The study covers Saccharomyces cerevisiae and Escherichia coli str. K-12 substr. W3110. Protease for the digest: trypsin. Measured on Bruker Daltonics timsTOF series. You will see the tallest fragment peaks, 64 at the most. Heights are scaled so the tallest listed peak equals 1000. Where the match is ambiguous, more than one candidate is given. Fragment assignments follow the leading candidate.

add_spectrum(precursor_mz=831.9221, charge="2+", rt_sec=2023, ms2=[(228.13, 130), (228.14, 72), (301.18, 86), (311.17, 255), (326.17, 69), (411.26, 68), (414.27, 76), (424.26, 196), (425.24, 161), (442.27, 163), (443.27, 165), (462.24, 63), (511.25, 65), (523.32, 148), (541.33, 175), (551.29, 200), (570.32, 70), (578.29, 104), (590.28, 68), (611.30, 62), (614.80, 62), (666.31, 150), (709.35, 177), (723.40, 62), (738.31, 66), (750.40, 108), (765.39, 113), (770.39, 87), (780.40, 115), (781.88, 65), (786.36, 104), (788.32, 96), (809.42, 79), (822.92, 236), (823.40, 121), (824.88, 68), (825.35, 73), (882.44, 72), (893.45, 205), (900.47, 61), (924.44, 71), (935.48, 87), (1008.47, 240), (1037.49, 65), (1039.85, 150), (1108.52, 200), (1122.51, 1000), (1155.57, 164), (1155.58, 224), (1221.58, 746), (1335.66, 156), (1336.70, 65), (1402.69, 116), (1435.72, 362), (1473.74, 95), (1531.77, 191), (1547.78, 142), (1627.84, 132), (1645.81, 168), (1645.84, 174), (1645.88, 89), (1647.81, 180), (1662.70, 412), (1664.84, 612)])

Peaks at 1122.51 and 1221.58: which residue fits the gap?
Between the peaks lies a gap of 99.07, matching valine (V), for which the residue mass is 99.07.

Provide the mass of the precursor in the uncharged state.
It is 1661.830 Da, since (m/z − 1.00728) × 2 gives that value.

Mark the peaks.
551.29 = y4+, 666.31 = y5+ +D, 765.39 = y6+ +V, 893.45 = y7+ +Q, 1008.47 = y8+ +D, 1122.51 = y9+ +N, 1221.58 = y10+ +V, 611.30 = y10++, 1435.72 = y12+ +TI, 228.13 = b2+ +NL, 442.27 = b4+ +TI, 541.33 = b5+ +V, 770.39 = b7+ +ND, 709.35 = y12-H2O++, 1531.77 = y13-NH3+, 311.17 = b3-H2O+, 424.26 = b4-H2O+, 425.24 = b4-NH3+, 523.32 = b5-H2O+, 301.18 = a3+, 414.27 = a4+, 822.92 = parent-H2O++, 823.40 = parent-NH3++

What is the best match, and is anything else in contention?
NLTIVNDQVDQTFR, very high, 99%